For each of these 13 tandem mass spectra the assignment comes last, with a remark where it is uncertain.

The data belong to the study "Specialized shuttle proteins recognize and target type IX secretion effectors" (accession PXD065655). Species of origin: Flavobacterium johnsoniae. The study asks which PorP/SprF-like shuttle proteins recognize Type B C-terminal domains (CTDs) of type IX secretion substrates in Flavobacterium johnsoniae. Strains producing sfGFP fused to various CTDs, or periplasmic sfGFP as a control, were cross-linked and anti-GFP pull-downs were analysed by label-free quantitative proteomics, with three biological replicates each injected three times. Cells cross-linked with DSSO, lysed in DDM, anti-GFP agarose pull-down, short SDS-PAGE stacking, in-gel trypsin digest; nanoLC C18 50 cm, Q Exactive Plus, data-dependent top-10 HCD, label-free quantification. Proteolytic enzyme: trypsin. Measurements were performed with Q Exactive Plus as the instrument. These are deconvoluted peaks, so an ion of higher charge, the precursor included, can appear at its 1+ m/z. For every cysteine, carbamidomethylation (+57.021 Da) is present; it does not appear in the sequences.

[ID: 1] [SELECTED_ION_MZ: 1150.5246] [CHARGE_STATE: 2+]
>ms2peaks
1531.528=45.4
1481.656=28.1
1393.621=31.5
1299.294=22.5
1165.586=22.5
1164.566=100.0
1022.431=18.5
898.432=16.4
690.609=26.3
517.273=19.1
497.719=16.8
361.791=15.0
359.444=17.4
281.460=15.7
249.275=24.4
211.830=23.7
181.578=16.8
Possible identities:
1. LQTGAGESYNDPTTYNANQQK (60%)
Peak annotations: 517.27: y4, 1164.57: y10, 1393.62: y12

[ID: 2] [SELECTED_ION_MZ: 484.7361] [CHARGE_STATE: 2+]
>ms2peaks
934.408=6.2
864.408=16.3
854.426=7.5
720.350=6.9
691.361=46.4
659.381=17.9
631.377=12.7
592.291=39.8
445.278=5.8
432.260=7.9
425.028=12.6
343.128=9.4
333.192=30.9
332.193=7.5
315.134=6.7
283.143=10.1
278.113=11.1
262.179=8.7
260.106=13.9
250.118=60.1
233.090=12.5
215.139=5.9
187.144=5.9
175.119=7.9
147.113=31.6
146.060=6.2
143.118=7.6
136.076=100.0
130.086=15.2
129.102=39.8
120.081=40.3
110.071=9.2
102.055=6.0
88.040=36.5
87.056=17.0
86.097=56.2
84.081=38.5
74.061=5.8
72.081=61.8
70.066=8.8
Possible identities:
1. NYVCVWK (99%)
Peak annotations: 72.08: Imm-V, 84.08: Imm-K-NH3, 87.06: a1, 129.10: y1-H2O, 130.09: y1-NH3, 136.08: Imm-Y, 147.11: y1, 250.12: a2, 260.11: b2-H2O, 278.11: b2, 333.19: y2, 432.26: y3, 592.29: y4, 691.36: y5, 854.43: y6

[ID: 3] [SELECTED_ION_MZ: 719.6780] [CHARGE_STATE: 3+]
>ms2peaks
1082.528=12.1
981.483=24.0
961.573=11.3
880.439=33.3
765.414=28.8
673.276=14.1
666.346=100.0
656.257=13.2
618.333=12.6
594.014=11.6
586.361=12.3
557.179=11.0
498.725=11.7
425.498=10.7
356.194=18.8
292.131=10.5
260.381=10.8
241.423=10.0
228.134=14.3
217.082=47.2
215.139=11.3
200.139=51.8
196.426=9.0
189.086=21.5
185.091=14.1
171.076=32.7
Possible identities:
1. TDADGNVISTTTTDVPTSFSK (90%)
Peak annotations: 189.09: a2, 217.08: b2, 557.18: b6-NH3, 656.26: b7-NH3, 666.35: y6, 673.28: b7, 765.41: y7, 880.44: y8, 981.48: y9, 1082.53: y10

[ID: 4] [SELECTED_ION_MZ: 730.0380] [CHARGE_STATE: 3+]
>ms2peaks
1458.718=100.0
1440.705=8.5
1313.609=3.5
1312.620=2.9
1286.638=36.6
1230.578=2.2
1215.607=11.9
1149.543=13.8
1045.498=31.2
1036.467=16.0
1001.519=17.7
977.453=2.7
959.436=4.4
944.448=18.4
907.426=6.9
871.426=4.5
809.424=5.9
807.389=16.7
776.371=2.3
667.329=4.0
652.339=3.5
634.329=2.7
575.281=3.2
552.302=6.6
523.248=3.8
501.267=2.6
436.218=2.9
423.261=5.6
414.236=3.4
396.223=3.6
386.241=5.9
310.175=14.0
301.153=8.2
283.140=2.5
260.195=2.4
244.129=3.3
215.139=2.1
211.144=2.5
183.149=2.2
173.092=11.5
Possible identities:
1. YHFTINNSPLPSNTINDIK (60%)
Peak annotations: 260.20: y2, 501.27: y9++, 776.37: b6, 959.44: b8-H2O, 977.45: b8, 1001.52: y9

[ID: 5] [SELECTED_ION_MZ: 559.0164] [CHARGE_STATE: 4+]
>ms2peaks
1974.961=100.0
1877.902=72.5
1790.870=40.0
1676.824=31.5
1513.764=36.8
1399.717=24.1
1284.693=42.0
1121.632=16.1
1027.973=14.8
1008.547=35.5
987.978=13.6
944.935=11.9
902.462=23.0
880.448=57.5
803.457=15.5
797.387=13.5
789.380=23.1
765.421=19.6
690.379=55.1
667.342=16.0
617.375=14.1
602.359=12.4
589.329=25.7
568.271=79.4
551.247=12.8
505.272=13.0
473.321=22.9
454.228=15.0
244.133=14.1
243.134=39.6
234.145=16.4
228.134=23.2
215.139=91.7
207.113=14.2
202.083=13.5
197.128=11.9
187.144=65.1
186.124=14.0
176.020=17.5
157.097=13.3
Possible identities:
1. GSNPSNYNDYIKDYEGLRK (99%)
Peak annotations: 202.08: internal-SN, 473.32: y4, 602.36: y5, 765.42: y6, 880.45: y7, 987.98: y16++, 1008.55: y8, 1121.63: y9, 1284.69: y10, 1399.72: y11, 1513.76: y12, 1676.82: y13, 1790.87: y14, 1877.90: y15, 1974.96: y16

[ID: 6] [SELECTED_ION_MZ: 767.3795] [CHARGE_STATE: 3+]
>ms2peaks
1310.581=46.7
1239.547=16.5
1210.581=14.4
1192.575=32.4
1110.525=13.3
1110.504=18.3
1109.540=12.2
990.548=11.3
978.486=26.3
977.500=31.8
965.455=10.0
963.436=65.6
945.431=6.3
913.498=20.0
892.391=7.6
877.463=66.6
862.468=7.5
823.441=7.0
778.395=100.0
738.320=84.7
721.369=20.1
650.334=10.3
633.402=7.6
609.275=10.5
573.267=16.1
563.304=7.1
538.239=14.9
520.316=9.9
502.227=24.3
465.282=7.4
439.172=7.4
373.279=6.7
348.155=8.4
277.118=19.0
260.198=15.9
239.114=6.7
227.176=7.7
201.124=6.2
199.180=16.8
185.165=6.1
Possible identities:
1. HDWVAEPGAFEAIVGASSTDIK (99%)
Peak annotations: 260.20: y2, 277.12: internal-FE, 348.16: internal-AFE, 439.17: b3, 502.23: internal-PGAFE, 538.24: b4, 563.30: y5, 573.27: internal-PGAFEA, 609.28: b5, 650.33: y6, 721.37: y7, 738.32: b6, 778.40: y8, 877.46: y9, 892.39: b8, 945.43: b9-H2O, 963.44: b9, 990.55: y10, 1110.50: b10, 1239.55: b11, 1310.58: b12

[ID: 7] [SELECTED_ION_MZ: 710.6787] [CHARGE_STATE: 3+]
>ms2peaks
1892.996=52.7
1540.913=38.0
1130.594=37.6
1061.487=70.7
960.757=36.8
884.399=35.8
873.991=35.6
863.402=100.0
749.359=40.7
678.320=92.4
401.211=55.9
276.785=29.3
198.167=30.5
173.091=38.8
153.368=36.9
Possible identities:
1. IWDNPNLTAELNAYNPER (60%)
Peak annotations: 401.21: y3, 678.32: y5, 749.36: y6, 863.40: y7

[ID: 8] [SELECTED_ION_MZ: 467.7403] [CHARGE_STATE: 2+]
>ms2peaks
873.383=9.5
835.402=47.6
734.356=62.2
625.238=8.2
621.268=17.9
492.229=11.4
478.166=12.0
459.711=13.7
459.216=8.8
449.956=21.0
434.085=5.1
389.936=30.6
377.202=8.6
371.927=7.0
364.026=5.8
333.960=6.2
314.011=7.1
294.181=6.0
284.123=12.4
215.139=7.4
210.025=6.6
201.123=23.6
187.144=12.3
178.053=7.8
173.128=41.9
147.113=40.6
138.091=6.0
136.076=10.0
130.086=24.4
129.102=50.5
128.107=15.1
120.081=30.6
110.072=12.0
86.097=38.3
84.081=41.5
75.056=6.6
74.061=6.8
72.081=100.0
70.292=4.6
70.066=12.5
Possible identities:
1. VTLEDTEK (99%)
Peak annotations: 72.08: Imm-V, 74.06: Imm-T, 84.08: Imm-K-NH3, 86.10: Imm-L/I, 129.10: y1-H2O, 130.09: y1-NH3, 147.11: y1, 173.13: a2, 187.14: internal-TL-CO, 201.12: b2, 215.14: internal-TL, 377.20: y3, 492.23: y4, 621.27: y5, 734.36: y6, 835.40: y7

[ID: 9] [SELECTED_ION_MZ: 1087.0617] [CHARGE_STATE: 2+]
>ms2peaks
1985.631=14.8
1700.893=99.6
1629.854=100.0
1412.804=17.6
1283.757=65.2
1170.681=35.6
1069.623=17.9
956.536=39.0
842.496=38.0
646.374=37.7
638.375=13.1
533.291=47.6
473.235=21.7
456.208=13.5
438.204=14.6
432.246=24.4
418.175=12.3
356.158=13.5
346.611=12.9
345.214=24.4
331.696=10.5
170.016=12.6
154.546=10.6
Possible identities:
1. TGTNVAGCELTLNPVITSPTK (99%)
Peak annotations: 345.21: y3, 356.16: b4-H2O, 432.25: y4, 456.21: b5-NH3, 473.24: b5, 533.29: y5, 646.37: y6, 842.50: y8, 956.54: y9, 1069.62: y10, 1170.68: y11, 1283.76: y12, 1412.80: y13, 1629.85: y15, 1700.89: y16

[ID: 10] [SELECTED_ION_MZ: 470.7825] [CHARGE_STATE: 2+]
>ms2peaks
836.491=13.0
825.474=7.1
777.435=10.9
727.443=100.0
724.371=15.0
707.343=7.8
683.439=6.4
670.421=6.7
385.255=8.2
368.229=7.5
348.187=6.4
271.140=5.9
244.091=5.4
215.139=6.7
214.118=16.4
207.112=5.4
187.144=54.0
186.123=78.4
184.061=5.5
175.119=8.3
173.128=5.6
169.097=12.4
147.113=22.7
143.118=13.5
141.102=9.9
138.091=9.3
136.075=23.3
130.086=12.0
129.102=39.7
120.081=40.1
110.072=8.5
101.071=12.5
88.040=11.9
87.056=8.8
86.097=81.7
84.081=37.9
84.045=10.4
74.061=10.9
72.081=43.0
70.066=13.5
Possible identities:
1. NVGATLPIR (98%)
Peak annotations: 70.07: Imm-P, 72.08: Imm-V, 74.06: Imm-T, 86.10: Imm-L/I, 87.06: a1, 175.12: y1, 186.12: a2, 187.14: internal-TL-CO, 214.12: b2, 215.14: internal-TL, 271.14: b3, 368.23: y3-NH3, 385.26: y3, 670.42: y6, 727.44: y7

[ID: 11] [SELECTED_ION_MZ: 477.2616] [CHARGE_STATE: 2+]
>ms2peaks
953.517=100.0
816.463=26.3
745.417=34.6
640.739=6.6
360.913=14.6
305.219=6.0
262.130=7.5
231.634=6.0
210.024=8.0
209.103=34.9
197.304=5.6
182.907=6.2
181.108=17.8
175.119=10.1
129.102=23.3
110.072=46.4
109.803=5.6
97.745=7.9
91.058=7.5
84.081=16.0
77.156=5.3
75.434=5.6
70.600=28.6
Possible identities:
1. HAAELKER (90%)
Peak annotations: 84.08: Imm-K-NH3, 110.07: Imm-H, 175.12: y1, 181.11: a2, 209.10: b2, 262.13: b3-H2O, 745.42: y6, 816.46: y7, 953.52: parent

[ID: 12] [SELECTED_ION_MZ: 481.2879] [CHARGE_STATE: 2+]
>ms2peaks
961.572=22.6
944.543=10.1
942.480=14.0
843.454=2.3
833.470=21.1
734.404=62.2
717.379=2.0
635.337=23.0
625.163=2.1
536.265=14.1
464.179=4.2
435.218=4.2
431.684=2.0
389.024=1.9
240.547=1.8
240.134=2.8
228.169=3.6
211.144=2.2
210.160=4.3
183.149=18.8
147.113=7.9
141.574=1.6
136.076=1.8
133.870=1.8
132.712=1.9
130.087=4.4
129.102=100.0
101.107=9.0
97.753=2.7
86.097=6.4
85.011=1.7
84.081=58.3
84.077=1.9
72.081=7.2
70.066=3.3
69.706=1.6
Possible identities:
1. KVVVTSNSK (99%)
Peak annotations: 72.08: Imm-V, 84.08: Imm-K-NH3, 101.11: a1, 129.10: y1-H2O, 130.09: y1-NH3, 147.11: y1, 210.16: b2-H2O, 211.14: b2-NH3, 228.17: b2, 435.22: y4, 536.27: y5, 635.34: y6, 717.38: y7-NH3, 734.40: y7, 833.47: y8, 961.57: parent

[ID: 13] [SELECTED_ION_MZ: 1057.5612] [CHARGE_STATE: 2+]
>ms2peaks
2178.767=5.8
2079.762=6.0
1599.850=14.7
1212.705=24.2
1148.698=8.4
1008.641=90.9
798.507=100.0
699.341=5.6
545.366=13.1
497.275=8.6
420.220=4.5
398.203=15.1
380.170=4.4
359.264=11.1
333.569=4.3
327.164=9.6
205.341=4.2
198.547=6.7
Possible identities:
1. AVSGTVSDNAGM(+15.99)PLPGVSVLVK (90%)
Peak annotations: 359.26: y3, 398.20: b5-H2O, 497.28: b6-H2O, 545.37: y5, 699.34: b8-H2O, 798.51: y8, 1008.64: y10, 1148.70: y12-CH4SO, 1212.71: y12, 1599.85: y16